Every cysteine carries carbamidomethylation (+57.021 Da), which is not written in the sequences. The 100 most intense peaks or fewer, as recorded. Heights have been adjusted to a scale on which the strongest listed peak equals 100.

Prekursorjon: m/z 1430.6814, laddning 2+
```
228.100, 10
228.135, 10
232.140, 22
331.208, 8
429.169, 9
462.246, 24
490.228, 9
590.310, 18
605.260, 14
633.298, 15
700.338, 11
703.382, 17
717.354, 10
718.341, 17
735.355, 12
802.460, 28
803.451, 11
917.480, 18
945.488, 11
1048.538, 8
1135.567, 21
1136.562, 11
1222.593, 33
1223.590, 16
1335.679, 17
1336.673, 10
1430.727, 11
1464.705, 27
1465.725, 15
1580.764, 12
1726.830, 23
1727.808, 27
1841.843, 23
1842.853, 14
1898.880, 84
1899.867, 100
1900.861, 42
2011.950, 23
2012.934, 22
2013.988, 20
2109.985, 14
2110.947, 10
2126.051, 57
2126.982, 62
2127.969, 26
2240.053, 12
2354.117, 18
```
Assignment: GTSVYNINIGDFDELSSMDVLQMVGR, confident, 99%
Mods: none
Chemical formula: C122H194N32O43S2
Mass error: +2.2 ppm
Matched intensity: 65%
Cleavages seen: 17 of 25
Precursor neutral mass: 2859.348 Da
Residues the ladder does not order: G1-I7, F12-D13, G25-R26
Fragment ions:
b3-H2O	228.100
NI internal	228.135
y2	232.140
y3	331.208
y4	462.246
b5-H2O	490.228
y5	590.310
b6-NH3	605.260
y6	703.382
b7-H2O	717.354
b7-NH3	718.341
b7	735.355
y7	802.460
y8	917.480
y9	1048.538
y10	1135.567
y10 isotope	1136.562
y11	1222.593
y11 isotope	1223.590
y12	1335.679
y12 isotope	1336.673
y13	1464.705
y15	1726.830
y16	1841.843
y16 isotope	1842.853
y17	1898.880
y17 isotope	1899.867
y17 2nd isotope	1900.861
y18	2011.950

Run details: Experimental condition: organism: Plasmodium falciparum; strain: NF54; extract: streptavidin pull-down of biotinylated proteins; method: nanoLC-MS/MS Orbitrap Exploris 480 DDA positive mode. The digest was prepared with trypsin. Fragmented using HCD.